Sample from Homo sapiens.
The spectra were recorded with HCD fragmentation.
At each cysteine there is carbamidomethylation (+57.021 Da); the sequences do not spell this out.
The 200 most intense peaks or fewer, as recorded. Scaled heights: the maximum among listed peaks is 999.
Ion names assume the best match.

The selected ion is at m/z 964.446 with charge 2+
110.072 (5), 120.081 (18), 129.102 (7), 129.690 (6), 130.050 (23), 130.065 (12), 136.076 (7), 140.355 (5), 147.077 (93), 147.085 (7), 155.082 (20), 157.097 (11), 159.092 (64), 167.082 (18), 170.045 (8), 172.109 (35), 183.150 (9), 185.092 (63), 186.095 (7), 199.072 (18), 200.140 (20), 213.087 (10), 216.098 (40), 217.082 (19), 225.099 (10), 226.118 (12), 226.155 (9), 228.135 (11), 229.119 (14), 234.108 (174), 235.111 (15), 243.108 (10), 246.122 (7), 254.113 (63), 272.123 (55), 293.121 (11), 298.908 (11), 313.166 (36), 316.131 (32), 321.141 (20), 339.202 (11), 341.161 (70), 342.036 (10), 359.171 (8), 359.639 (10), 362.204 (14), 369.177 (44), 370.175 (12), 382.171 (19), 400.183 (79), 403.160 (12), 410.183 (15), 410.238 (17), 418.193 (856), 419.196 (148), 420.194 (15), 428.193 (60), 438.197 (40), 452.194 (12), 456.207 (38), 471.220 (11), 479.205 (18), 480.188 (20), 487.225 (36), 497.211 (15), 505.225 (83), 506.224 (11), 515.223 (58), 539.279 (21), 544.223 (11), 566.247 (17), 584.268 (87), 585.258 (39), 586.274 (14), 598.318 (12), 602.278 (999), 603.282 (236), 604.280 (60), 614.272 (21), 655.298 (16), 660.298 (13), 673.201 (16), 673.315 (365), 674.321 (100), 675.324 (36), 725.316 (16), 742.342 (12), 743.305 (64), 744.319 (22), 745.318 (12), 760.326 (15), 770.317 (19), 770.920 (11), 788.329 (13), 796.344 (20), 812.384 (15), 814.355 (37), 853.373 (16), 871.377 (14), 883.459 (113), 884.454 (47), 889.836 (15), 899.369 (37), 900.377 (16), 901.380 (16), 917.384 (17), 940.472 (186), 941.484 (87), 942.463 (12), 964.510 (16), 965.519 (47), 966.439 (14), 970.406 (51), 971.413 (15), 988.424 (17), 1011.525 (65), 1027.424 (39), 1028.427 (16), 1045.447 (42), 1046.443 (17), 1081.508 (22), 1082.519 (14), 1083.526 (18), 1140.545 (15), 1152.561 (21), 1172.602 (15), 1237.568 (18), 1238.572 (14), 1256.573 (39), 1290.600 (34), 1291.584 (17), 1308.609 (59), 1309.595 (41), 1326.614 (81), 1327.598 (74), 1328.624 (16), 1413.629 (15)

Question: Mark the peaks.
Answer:
- y1, 147.08
- y2, 234.11
- y3, 321.14
- y4, 418.19
- y5, 505.23
- y6, 602.28
- y7, 673.32
- y9, 883.46
- y10, 940.47
- y12, 1140.55
- b3, 272.12
- b5, 515.22
- b7, 788.33
- b8, 917.38
- b9, 988.42
- b10, 1045.45
- b13, 1326.61
- y1-NH3, 130.05
- y2-H2O, 216.10
- y2-NH3, 217.08
- y4-H2O, 400.18
- y6-H2O, 584.27
- y6-NH3, 585.26
- y7-H2O, 655.30
- y13-NH3, 1309.60
- b3-H2O, 254.11
- b5-H2O, 497.21
- b7-H2O, 770.32
- b8-H2O, 899.37
- b9-H2O, 970.41
- b10-H2O, 1027.42
- b12-H2O, 1237.57
- b13-H2O, 1308.61
- internal-PG, 155.08
- internal-SP-CO, 157.10
- internal-SP-H2O, 167.08
- internal-SP, 185.09
- internal-AGP, 226.12
- internal-WE, 316.13
- internal-AGPL, 339.20
- internal-PGW, 341.16
- internal-PSPS, 369.18
- internal-SWE, 403.16
- internal-SPGW, 428.19
- internal-PSPSS, 456.21
- internal-PGWSW, 614.27
- immonium W, 159.09
- internal-SP iso1, 186.10
- y2 iso1, 235.11
- y4 iso1, 419.20
- y5 iso1, 506.22
- y6 iso1, 603.28
- y7 iso1, 674.32
- y7 iso2, 675.32
- b8-H2O iso1, 900.38
- b8-H2O iso2, 901.38
- y10 iso1, 941.48
- b9-H2O iso1, 971.41
- b10-H2O iso1, 1028.43
- b10 iso1, 1046.44
- b12-H2O iso1, 1238.57

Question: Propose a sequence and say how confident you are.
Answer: SSPGWSWEAGPLAPSPSSQ - 90% / SSPGWWSEAGPLAPSPSSQ - 5%

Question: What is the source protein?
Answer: ADP-ribosylation factor-binding protein GGA2 (GGA2, Q9UJY4), residues 449 to 467.

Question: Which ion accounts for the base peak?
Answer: The peak at m/z 602.278 comes from y6, that is, the last 6 residues (PSPSSQ), charge 1+.

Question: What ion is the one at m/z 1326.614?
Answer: mz=1326.614; ion=b13; description=the first 13 residues (SSPGWSWEAGPLA), charge 1+